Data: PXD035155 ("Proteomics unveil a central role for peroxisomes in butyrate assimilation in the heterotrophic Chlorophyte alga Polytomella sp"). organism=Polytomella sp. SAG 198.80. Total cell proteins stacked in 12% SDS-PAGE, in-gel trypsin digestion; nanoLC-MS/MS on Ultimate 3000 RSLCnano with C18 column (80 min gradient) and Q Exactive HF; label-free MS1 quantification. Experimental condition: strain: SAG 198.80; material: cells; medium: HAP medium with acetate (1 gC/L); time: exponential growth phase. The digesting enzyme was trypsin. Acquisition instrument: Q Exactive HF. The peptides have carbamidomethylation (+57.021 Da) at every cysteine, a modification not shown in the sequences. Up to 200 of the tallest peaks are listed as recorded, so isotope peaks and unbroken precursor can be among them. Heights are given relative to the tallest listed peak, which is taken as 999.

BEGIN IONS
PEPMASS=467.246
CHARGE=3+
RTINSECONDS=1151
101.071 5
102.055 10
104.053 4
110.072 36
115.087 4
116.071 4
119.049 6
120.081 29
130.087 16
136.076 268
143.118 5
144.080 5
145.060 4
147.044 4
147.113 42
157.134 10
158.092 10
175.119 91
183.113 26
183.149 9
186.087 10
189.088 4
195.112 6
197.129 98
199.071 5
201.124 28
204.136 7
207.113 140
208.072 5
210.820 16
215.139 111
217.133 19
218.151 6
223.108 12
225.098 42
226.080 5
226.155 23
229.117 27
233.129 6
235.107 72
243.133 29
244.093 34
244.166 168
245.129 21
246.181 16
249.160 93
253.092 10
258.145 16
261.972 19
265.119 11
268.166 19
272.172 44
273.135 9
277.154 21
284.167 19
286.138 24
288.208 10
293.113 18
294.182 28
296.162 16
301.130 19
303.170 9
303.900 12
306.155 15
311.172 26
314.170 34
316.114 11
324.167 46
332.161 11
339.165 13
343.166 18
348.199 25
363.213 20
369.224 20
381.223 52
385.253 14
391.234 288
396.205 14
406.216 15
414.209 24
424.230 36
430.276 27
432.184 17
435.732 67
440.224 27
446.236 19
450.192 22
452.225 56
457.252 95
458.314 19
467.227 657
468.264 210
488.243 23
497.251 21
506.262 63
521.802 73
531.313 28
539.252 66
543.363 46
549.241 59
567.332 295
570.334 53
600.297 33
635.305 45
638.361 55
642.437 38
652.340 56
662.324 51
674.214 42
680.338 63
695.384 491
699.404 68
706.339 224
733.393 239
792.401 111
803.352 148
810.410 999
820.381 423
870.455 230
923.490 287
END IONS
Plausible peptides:
#1 ELAYLDGAVSHPK [0.99]
Modifications: none
Molecular formula: C63H98N16O20
Theoretical neutral mass: 1398.7143 Da
Observed mass: 1398.716 Da
Residues the ladder does not order: V9-S10
Peaks accounted for: 102.055 = a1, 110.072 = Imm-H, 130.087 = y1-NH3, 136.076 = Imm-Y, 147.113 = y1, 201.124 = internal LD-CO, 207.113 = internal AY-CO, 215.139 = a2, 225.098 = internal SH, 226.155 = y2-H2O, 229.117 = internal LD, 235.107 = internal AY, 243.133 = b2, 244.093 = internal DGA, 244.166 = y2, 249.160 = internal YL-CO, 258.145 = internal AVS, 277.154 = internal YL, 284.167 = y5²⁺, 286.138 = internal LDG, 296.162 = b3-H2O, 306.155 = internal VSH-H2O, 311.172 = y6-NH3²⁺, 314.170 = b3, 324.167 = internal VSH, 348.199 = y7²⁺, 363.213 = y3-H2O, 381.223 = y3, 424.230 = y12³⁺, 567.332 = y5, 638.361 = y6, 695.384 = y7, 792.401 = y8-H2O, 810.410 = y8, 923.490 = y9